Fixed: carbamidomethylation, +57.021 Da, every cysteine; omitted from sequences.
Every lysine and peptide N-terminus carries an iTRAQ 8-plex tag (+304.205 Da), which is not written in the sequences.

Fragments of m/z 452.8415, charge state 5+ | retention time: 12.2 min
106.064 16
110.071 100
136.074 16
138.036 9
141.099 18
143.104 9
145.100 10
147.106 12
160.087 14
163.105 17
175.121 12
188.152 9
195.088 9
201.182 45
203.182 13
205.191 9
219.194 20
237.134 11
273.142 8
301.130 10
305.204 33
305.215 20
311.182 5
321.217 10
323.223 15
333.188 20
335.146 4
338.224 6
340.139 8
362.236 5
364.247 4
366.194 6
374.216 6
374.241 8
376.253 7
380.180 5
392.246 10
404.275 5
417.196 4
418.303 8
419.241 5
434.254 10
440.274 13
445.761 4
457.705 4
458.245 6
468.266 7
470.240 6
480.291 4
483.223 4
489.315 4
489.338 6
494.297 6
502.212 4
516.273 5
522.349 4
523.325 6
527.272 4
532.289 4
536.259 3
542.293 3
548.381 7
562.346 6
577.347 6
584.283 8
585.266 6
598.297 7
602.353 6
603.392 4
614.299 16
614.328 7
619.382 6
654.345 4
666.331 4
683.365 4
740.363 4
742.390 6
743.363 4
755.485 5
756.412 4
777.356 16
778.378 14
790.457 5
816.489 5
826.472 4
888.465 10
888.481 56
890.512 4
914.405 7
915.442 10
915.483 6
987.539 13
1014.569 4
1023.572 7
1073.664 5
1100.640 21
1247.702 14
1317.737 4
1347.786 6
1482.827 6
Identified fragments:
ion	m/z
y1 +R	175.121
y3 +GT	333.188
y4 +H	470.240
y5 +G	527.272
y6 +S	614.299
y7 +Y	777.356
y8 +H	914.405
y12(3+)	458.245
b1 +S	392.246
b3 +AR	619.382
b6 +PGD	888.481
b7 +V	987.539
b8 +L	1100.640
b9 +F	1247.702
y7-H2O(2+)	380.180
b3-NH3	602.353
a1	364.247
internal-RPG	311.182
imm. H	110.071
imm. Y	136.074
Peptide call: SARPGDVLFVHYSGHGTR
How sure: confident
Modifications: only the fixed ones; Precursor mass error: -4.6 ppm; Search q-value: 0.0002; Precursor neutral mass: 2259.171 Da; Residues the ladder does not order: A2-R3, P4-D6, G16-T17

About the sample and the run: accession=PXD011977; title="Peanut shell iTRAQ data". The sample was taken from Arachis hypogaea. Experimental condition: run type: fraction series; material: shell; extract: high-pH reversed-phase peptide fraction; itraq channels: mixed treatment conditions. The digest was prepared with trypsin. The mass spectrometer was TripleTOF 5600.